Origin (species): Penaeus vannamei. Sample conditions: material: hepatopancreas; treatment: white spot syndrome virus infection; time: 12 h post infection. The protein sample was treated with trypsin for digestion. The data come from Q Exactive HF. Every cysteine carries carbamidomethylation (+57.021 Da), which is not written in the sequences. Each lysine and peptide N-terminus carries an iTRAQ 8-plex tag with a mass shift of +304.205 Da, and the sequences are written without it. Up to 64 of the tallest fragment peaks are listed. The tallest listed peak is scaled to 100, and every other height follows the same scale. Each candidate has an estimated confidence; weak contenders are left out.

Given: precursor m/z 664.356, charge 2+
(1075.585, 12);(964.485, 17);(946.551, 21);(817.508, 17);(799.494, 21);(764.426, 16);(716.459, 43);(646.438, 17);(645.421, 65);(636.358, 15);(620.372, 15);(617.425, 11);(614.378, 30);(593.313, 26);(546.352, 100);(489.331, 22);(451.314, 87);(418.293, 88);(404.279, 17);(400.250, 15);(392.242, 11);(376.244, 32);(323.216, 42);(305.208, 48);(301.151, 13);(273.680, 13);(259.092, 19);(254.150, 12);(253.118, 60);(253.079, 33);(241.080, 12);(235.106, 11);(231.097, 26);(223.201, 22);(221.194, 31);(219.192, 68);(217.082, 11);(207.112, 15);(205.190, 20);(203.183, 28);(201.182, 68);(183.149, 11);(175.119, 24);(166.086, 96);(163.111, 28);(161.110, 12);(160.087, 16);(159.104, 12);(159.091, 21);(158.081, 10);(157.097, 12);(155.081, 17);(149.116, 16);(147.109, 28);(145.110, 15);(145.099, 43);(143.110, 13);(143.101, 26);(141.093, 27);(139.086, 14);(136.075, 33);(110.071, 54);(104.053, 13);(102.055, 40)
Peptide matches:
1. LQVATEESF 99%
Chemical formula: C52[13C]7H94N13[15N]O20
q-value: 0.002
Protein: Spectrin alpha chain (C7M84_018870, A0A3R7LUE4)
Observed mass: 1326.697 Da
Residues the ladder does not order: none
Peak assignments:
y1 +F	166.09
y2 +S	253.12
b1 +L	418.29
b2 +Q	546.35
b3 +V	645.42
b4 +A	716.46
b5 +T	817.51
b6 +E	946.55
b7 +E	1075.59
y2-H2O	235.11
b5-H2O	799.49
a3	617.43
E immonium	102.06